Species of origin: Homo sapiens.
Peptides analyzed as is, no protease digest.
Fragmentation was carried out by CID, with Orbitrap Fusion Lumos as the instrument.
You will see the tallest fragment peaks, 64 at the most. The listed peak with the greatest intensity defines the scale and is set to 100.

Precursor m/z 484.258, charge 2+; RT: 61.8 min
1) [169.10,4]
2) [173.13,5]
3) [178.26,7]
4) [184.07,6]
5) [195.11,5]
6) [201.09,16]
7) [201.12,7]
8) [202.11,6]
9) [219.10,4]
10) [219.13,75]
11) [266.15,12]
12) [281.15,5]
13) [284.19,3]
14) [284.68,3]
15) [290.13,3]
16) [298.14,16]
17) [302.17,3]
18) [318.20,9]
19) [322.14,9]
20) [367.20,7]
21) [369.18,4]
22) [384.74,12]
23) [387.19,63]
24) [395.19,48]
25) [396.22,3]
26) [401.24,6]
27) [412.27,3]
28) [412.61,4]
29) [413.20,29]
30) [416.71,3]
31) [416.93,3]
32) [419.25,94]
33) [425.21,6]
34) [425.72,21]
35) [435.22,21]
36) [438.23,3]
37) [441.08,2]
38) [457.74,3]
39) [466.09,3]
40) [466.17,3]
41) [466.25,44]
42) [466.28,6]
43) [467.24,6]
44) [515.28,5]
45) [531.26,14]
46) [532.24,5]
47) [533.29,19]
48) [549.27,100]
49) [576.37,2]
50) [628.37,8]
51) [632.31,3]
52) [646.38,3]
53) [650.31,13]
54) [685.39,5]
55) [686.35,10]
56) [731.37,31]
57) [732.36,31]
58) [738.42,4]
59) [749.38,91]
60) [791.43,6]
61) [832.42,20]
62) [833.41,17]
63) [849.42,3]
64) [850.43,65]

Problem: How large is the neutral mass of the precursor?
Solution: M = (m/z − 1.00728) × 2 = 966.501 Da.

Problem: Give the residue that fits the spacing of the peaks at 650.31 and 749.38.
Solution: gap=99.07; residue=valine (V); residue mass=99.07

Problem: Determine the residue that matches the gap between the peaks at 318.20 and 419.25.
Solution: The distance between the peaks is 101.05, which fits the residue mass of threonine (T), 101.05.

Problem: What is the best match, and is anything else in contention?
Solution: TGYLNTVTV (high, 99%)

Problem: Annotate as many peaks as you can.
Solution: 201.12 -> y(2)-H2O, 219.13 -> y(2), 302.17 -> internal TVT, 318.20 -> y(3), 322.14 -> b(3), 401.24 -> y(4)-H2O, 419.25 -> y(4), 435.22 -> b(4), 515.28 -> y(5)-H2O, 531.26 -> b(5)-H2O, 532.24 -> b(5)-NH3, 533.29 -> y(5), 549.27 -> b(5), 628.37 -> y(6)-H2O, 632.31 -> b(6)-H2O, 646.38 -> y(6), 650.31 -> b(6), 731.37 -> b(7)-H2O, 732.36 -> b(7)-NH3, 749.38 -> b(7), 791.43 -> y(7)-H2O, 832.42 -> b(8)-H2O, 833.41 -> b(8)-NH3, 850.43 -> b(8)

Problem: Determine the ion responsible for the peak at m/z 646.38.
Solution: The identity of the m/z 646.38 peak is y(6): the last 6 residues (LNTVTV), charge 1+.

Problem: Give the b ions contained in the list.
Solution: b3, b4, b5, b6, b7 and b8.